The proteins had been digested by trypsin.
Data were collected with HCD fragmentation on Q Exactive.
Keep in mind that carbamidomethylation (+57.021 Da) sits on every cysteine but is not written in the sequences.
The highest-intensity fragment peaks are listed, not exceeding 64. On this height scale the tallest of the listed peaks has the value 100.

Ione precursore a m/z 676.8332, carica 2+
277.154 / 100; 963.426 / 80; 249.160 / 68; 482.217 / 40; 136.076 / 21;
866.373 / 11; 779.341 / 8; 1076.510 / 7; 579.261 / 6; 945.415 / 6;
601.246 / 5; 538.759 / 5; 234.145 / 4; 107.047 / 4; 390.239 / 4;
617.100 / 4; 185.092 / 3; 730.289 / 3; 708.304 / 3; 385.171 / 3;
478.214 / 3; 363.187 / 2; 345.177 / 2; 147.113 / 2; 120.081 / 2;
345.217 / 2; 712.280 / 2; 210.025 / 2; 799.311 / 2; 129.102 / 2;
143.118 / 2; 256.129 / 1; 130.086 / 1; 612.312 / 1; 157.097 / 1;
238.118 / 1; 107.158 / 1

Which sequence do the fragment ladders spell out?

Converting the precursor at m/z 676.8332 (2+) to neutral mass gives 1351.652 Da.

With water plus a proton (19.018) as the starting point, the y ladder from the C-terminus reads:
y1 147.113: +128.095 = K
y2 234.145: +87.032 = S
y3 363.187: +129.042 = E
y4 478.214: +115.027 = D
y5 579.261: +101.047 = T
y6 708.304: +129.043 = E
y7 779.341: +71.037 = A
y8 866.373: +87.032 = S
y9 963.426: +97.053 = P
y10 1076.510: +113.084 = L/I
Last y ion to MH+: 276.15 = perhaps L/I + Y (order unknown)

Here is the b series, read from the N-terminus and starting from a proton (1.007):
b2 277.154: +276.147 = perhaps L/I + Y (order unknown)
b3 390.239: +113.085 = L/I

Combined: [276.147 Da]LPSAETDESK. These steps give only the mass of each gap. Read L as L or I.

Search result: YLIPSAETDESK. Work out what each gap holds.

The gap of 276.147 is YL, calculated 276.147.
Total: 1351.651 Da calculated, 1351.652 Da from the precursor.

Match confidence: almost certain
Assignments: 129.10 = y1-18 | 130.09 = y1-17 | 136.08 = Imm-Y | 147.11 = y1 | 157.10 = int PS-28 | 185.09 = int PS | 234.15 = y2 | 238.12 = int PSA-18 | 249.16 = a2 | 256.13 = int PSA | 277.15 = b2 | 345.18 = y3-18 | 363.19 = y3 | 385.17 = int PSAE | 390.24 = b3 | 478.21 = y4 | 482.22 = y9^2+ | 538.76 = y10^2+ | 579.26 = y5 | 601.25 = int PSAETD | 708.30 = y6 | 779.34 = y7 | 866.37 = y8 | 945.42 = y9-18 | 963.43 = y9 | 1076.51 = y10